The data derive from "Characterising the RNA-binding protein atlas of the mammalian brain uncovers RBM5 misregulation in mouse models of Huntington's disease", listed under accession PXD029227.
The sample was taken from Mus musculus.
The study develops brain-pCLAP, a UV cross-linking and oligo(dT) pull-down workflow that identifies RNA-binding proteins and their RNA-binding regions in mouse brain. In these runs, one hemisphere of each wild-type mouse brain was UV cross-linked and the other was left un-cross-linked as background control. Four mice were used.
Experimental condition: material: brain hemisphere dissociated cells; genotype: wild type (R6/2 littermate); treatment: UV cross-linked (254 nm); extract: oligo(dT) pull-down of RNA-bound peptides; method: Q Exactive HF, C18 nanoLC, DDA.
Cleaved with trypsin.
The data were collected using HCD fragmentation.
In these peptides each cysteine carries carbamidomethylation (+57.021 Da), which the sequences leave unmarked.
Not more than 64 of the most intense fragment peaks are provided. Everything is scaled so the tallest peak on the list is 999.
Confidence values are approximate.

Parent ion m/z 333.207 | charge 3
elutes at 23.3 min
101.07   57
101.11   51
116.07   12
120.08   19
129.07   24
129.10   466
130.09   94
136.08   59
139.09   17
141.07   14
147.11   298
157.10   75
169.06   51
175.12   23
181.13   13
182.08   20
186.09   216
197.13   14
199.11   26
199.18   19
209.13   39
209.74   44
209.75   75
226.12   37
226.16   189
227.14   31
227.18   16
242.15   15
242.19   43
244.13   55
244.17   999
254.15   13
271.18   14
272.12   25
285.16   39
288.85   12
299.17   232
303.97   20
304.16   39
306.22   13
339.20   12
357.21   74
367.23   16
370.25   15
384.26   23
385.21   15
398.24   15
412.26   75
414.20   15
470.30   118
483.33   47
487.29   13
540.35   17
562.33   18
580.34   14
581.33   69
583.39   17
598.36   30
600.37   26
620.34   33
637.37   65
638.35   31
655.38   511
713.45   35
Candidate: VGQLLKDPK - 99%
Chemical formula: C45H80N12O13
Theoretical neutral mass: 996.5968 Da
Bonds covered: 6 of 8
Measured neutral mass: 996.599 Da
Residues whose order the peaks leave open: V1-G2, K6-D7
Peak identities: 147.11 [y_1] | 244.17 [y_2] | 487.29 [y_4] | 600.37 [y_5] | 713.45 [y_6] | 157.10 [b_2] | 285.16 [b_3] | 398.24 [b_4] | 130.09 [y_1-NH3] | 226.16 [y_2-H2O] | 227.14 [y_2-NH3] | 412.26 [y_7-H2O²⁺] | 139.09 [b_2-H2O] | 129.10 [a_2] | 370.25 [a_4] | 186.09 [GQ internal] | 199.18 [LL-CO internal] | 227.18 [LL internal] | 242.15 [QL internal] | 242.19 [LK internal] | 244.13 [KD internal] | 299.17 [GQL internal] | 357.21 [LKD internal] | 470.30 [LLKD internal] | 483.33 [QLLK internal] | 101.07 [imm(Q)] | 101.11 [imm(K)]